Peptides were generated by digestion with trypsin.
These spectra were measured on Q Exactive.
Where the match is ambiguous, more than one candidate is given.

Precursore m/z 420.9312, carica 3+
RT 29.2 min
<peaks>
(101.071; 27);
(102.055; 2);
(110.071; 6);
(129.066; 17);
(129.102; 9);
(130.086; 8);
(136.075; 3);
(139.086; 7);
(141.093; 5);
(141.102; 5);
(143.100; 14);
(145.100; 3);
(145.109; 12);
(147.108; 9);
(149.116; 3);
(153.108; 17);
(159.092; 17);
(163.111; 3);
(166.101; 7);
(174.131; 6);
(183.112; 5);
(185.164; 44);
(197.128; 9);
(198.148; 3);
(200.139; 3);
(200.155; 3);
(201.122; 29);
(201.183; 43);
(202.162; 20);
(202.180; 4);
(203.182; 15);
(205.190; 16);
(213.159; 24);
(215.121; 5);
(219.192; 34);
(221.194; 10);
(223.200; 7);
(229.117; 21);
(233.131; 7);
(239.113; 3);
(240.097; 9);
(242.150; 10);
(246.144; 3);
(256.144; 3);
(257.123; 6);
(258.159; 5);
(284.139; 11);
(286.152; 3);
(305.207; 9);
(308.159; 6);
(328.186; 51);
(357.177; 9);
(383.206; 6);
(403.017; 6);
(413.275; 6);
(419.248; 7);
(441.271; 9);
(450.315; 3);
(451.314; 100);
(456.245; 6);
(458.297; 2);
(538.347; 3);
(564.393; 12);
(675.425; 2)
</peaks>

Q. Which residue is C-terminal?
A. K = lysine.

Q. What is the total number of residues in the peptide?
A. 8 amino acid residues.

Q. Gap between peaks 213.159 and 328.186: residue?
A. The step is 115.027; aspartate (D) has residue mass 115.027 and matches it.

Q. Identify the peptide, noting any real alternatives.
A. VLDLQQIK(itraq8)
Conf.: confident

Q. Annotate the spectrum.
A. 451.314: y1, 328.186: b3, 185.164: a2, 101.071: Q immonium, 213.159: b2, 564.393: y2, 357.177: DLQ internal, 441.271: b4, 413.275: a4, 675.425: y3-NH3